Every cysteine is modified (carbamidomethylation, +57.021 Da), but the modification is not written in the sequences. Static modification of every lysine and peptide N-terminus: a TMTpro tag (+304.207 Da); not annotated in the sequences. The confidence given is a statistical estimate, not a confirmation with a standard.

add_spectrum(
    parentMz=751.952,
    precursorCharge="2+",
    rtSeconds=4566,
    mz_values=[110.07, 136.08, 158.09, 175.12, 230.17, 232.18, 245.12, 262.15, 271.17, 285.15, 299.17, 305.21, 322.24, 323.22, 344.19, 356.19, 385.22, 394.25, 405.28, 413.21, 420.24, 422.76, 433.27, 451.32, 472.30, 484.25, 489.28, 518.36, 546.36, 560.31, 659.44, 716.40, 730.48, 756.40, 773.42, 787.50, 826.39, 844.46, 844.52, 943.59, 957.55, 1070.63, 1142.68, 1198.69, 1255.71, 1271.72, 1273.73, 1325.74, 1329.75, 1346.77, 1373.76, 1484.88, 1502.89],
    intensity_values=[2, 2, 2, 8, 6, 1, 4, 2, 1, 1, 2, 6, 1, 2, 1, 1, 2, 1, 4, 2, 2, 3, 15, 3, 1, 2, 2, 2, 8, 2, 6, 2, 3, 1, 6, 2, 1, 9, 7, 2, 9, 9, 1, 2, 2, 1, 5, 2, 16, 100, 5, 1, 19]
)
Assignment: QLLAGGVAGAVSR, 99%
Mods: only the fixed ones
Intensity explained: 45%
From protein: Mitochondrial adenyl nucleotide antiporter SLC25A24 (Slc25a24, Q8BMD8)
Stretches of unproven order: G9-A10
Peaks accounted for: 158.09 y1-NH3 | 175.12 y1 | 245.12 y2-NH3 | 262.15 y2 | 285.15 int. AGGV | 299.17 int. LAGG | 305.21 cleaved tag | 344.19 y3-NH3 | 405.28 a1 | 433.27 b1 | 489.28 y5 | 518.36 a2 | 546.36 b2 | 560.31 y6 | 659.44 b3 | 716.40 y8 | 730.48 b4 | 756.40 y9-NH3 | 773.42 y9 | 787.50 b5 | 844.46 y10 | 844.52 b6 | 943.59 b7 | 957.55 y11 | 1070.63 y12 | 1142.68 b10 | 1502.89 prec

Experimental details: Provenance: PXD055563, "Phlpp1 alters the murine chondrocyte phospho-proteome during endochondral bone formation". The sample was prepared from Mus musculus. Experimental condition: material: chondrocytes; extract: total protein (unenriched); fraction: 01. Digested with trypsin. Instrument for these spectra: Orbitrap Fusion Lumos.